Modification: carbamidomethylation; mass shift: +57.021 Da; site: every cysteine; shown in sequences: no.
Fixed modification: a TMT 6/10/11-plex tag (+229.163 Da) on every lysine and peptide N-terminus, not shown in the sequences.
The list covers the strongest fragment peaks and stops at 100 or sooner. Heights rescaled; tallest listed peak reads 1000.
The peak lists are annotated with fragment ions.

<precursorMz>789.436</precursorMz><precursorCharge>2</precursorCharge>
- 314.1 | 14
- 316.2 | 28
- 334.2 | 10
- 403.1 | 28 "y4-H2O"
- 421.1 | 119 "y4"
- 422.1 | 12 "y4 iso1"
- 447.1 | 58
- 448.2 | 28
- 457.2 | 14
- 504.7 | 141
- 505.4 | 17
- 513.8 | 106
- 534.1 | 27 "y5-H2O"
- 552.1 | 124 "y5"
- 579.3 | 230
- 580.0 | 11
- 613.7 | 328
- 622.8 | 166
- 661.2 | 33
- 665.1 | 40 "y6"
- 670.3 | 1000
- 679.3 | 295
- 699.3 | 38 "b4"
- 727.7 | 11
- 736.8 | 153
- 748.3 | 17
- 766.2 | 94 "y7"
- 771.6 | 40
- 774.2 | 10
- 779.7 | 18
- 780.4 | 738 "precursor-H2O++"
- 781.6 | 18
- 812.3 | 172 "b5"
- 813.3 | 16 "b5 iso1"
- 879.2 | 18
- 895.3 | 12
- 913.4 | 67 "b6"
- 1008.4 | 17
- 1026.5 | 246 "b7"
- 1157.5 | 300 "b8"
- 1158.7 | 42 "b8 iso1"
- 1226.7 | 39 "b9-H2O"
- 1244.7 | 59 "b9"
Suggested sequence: LEQVITLMSLDS
Confidence in the match: 99%
Formula: C66[13C]4H121N14[15N]O23S | Explained intensity: 44% | Backbone bonds with an ion: 6 of 11 | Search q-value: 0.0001 | Source protein: Plexin-A4 (Plxna4, Q80UG2) | Measured neutral mass: 1576.857 Da | Order not fixed by the main ion series: L1-V4, L10-S12

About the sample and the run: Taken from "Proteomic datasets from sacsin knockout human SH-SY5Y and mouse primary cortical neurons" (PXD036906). Origin (species): Mus musculus. Proteolysis was carried out with trypsin. Method used for fragmentation: CID. Fragment tolerance: 0.5 m/z.